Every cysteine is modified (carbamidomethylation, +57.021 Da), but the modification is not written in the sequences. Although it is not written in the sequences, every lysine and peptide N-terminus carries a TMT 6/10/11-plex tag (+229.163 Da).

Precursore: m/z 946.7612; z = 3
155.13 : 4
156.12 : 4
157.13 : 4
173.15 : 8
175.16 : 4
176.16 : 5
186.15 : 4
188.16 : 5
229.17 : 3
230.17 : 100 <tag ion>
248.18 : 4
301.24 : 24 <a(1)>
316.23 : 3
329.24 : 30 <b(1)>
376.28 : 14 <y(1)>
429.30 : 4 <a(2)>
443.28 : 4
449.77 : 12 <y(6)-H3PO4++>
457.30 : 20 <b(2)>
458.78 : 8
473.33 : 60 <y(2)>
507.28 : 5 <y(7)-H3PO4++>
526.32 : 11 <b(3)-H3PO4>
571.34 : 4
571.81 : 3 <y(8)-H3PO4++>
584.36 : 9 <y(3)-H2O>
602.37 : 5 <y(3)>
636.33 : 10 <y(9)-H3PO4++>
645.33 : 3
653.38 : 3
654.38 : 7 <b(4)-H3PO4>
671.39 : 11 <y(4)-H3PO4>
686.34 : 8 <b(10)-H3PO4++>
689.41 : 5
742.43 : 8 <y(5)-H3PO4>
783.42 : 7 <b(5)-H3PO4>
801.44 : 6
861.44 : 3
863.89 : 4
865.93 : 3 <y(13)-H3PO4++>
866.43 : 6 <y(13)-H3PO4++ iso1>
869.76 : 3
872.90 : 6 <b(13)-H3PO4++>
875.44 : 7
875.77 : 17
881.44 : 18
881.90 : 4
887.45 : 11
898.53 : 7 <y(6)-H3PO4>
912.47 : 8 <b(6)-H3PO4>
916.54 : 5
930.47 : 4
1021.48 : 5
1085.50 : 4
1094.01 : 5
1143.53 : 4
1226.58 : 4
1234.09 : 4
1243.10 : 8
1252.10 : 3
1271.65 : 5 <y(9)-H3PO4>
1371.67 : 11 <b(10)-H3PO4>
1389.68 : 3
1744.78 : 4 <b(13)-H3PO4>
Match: VQS(ph)QEETRSDEEDRAS(ph)EPK
Reliability: 85%
Other candidates: VQSQEET(ph)RSDEEDRAS(ph)EPK (5%); VQSQEETRS(ph)DEEDRAS(ph)EPK (5%)
The fragments leave the site open.
Modifications: phosphorylation on S3 and phosphorylation on S16
Matched intensity: 67%
Bond coverage: 5 of 18
From protein: Zinc finger CCCH domain-containing protein 18 (Zc3h18, Q0P678)
Species: Mus musculus
Neutral mass: 2837.262 Da

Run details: Biological source: Mus musculus. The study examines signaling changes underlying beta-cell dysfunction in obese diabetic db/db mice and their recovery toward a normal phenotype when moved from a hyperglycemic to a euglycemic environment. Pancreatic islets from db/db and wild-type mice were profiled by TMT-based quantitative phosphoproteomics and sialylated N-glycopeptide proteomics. Conditions of this sample: strain: C57BL/6J; material: pancreatic islets.